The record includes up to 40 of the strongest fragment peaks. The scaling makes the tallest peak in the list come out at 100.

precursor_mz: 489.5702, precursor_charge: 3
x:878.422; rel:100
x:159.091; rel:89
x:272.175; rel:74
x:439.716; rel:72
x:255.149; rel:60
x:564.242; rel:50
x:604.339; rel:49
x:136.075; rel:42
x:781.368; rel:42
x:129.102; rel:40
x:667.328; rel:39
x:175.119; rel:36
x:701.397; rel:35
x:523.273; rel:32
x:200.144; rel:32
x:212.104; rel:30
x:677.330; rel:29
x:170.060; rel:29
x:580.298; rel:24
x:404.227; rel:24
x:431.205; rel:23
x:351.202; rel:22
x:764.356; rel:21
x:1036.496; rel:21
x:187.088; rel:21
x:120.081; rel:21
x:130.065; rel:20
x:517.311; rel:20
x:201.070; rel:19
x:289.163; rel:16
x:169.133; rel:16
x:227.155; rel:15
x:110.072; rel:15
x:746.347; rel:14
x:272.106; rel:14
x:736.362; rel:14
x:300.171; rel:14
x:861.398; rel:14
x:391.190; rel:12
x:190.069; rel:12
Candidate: WLMSAPNSGPHNR
How sure: very strong
Monoisotopic mass: 1465.6885 Da | Intensity explained: 53% | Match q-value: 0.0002 | Source protein: N-acetylmuramoyl-L-alanine amidase (PGLYRP2, Q96PD5) | Protein positions: 53-65 | Species: Homo sapiens | Observed mass: 1465.689 Da | Cleavage: one end was not made by the enzyme | Order taken from the database: W1-L2, S4-A5, P10-H11
Peaks accounted for:
mz,ion
175.119,y1
289.163,y2
523.273,y4
580.298,y5
667.328,y6
781.368,y7
391.190,y7 2+
878.422,y8
439.716,y8 2+
1036.496,y10
300.171,b2
431.205,b3
764.356,y7-NH3
861.398,y8-NH3
272.175,a2
212.104,internal-PN
110.072,immonium H
159.091,immonium W

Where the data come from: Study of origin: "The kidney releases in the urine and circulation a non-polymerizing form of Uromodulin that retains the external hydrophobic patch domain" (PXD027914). Species: Homo sapiens. The sample: material: urine; method: Orbitrap Exploris 480, FAIMS 3 compensation voltages, 180 min gradient. Digestion enzyme: trypsin. Ions fragmented via HCD.